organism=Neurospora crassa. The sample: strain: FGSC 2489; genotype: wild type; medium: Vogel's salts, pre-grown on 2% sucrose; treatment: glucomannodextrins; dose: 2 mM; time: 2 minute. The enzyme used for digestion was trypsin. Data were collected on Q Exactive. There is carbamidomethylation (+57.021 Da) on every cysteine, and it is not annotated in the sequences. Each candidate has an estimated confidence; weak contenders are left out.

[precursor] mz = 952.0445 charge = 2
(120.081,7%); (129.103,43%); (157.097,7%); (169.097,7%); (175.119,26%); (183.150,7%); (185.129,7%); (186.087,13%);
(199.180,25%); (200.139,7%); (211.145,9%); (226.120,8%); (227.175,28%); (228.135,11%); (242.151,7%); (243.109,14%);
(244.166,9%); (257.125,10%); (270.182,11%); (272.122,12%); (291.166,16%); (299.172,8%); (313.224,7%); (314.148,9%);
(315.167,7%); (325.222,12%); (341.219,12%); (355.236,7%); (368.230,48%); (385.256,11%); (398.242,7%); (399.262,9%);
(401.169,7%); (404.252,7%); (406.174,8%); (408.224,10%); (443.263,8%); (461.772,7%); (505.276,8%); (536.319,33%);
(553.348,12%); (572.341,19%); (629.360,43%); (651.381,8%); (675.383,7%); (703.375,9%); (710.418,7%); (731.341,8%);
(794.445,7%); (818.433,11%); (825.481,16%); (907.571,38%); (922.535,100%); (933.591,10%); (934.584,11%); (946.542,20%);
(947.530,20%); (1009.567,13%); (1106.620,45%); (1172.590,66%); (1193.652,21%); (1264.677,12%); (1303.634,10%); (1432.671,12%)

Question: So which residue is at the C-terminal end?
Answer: It is lysine (K).

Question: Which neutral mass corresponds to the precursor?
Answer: In daltons, 1902.074, from (m/z − 1.00728) × 2.

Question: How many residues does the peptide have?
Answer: 21 residues long.

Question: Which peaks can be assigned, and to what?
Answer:
* 129.103 = y1-H2O
* 186.087 = GAG internal
* 199.180 = a2
* 226.120 = GPA internal
* 227.175 = b2
* 228.135 = VGA internal
* 242.151 = ALG internal
* 257.125 = AGQ internal
* 270.182 = IVG internal
* 272.122 = SPS internal
* 291.166 = y3
* 314.148 = GAGQ internal
* 341.219 = IVGA internal
* 404.252 = y4
* 461.772 = y10 2+
* 572.341 = y6
* 629.360 = y7
* 710.418 = b8
* 825.481 = y9
* 922.535 = y10
* 1009.567 = y11
* 1106.620 = y12
* 1193.652 = y13
* 1264.677 = y14

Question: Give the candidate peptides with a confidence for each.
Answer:
1) LIVGAGQASPSPPVGPALGSK (prob. 90%)

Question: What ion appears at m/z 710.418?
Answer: Ion b8 is the peak at m/z 710.418: the first 8 residues (LIVGAGQA), charge 1+.